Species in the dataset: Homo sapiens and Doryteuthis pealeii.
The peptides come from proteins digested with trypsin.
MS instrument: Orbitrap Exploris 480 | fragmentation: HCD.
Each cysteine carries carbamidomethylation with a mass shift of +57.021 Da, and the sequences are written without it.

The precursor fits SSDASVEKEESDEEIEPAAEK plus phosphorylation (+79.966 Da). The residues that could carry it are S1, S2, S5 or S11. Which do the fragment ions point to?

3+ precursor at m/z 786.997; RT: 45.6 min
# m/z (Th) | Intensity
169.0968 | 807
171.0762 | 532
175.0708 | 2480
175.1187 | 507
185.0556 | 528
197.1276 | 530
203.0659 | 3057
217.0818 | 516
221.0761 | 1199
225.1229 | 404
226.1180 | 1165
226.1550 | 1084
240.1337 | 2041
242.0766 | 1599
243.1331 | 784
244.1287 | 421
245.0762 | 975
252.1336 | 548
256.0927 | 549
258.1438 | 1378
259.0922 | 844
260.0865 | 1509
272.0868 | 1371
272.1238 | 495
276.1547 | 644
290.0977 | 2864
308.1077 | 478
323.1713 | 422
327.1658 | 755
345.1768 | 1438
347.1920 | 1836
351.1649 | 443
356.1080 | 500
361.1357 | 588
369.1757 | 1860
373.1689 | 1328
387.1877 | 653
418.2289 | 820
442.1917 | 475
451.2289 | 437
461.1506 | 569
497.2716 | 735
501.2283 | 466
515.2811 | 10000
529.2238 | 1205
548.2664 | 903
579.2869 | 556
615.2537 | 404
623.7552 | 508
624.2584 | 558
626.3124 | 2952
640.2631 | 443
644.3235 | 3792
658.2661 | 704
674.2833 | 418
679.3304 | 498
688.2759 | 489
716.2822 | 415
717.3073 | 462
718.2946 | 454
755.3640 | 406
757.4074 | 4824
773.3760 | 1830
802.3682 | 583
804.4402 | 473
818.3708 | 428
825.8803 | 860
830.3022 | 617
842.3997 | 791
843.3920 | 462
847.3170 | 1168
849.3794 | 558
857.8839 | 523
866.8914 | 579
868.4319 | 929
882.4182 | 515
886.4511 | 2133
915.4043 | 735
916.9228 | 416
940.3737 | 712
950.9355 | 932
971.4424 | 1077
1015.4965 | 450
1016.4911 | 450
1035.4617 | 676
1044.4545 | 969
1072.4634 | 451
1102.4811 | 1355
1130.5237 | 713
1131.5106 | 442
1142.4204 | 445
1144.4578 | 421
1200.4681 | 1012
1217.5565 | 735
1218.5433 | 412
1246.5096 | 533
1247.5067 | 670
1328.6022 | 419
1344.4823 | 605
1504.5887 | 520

The peptide is SSDAS[+79.9663]VEKEESDEEIEPAAEK; the site is S5. Ion evidence (b2 at 175.0708, b3 at 290.0977 and b4 at 361.1357) fits S5, not S2. b2 at 175.0708, b3 at 290.0977 and b4 at 361.1357 will fit S5 but will not fit S1. Agreement with y14^2 at 802.3682, y15^2 at 866.8914 and y11 at 1217.5565 is found for S5 but not for S11.

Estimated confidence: 99%
Annotation: 276.15 (y2 +EK); 347.19 (y3 +A); 418.23 (y4 +A); 515.28 (y5 +P); 258.14 (y5^2); 644.32 (y6 +E); 757.41 (y7 +I); 886.45 (y8 +E); 1015.50 (y9 +E); 1130.52 (y10 +D); 1217.56 (y11 +S); 802.37 (y14^2 +KEE); 866.89 (y15^2 +E); 175.07 (b2 +SS); 290.10 (b3 +D); 361.14 (b4 +A); 1142.42 (b10); 1344.48 (b12 +SD); 497.27 (y5-18); 626.31 (y6-18); 868.43 (y8-18); 857.88 (y15-18^2); 950.94 (y17-98^2); 272.09 (b3-18); 529.22 (b6-98); 658.27 (b7-98); 915.40 (b9-98); 1044.45 (b10-98); 1246.51 (b12-98); 623.76 (b12-98^2); 688.28 (b13-98^2); 1504.59 (b14-98); 169.10 (internal PA); 185.06 (internal SD-18); 203.07 (internal SD); 217.08 (internal ES); 225.12 (internal EI-18); 240.13 (internal PAA); 243.13 (internal EI); 245.08 (internal DE); 259.09 (internal EE); 272.12 (internal AAE); 369.18 (internal EPAA); 387.19 (internal EKE); 461.15 (internal EESD); 624.26 (b12-98^2 13C); 1016.49 (y9 13C); 1247.51 (b12-98 13C)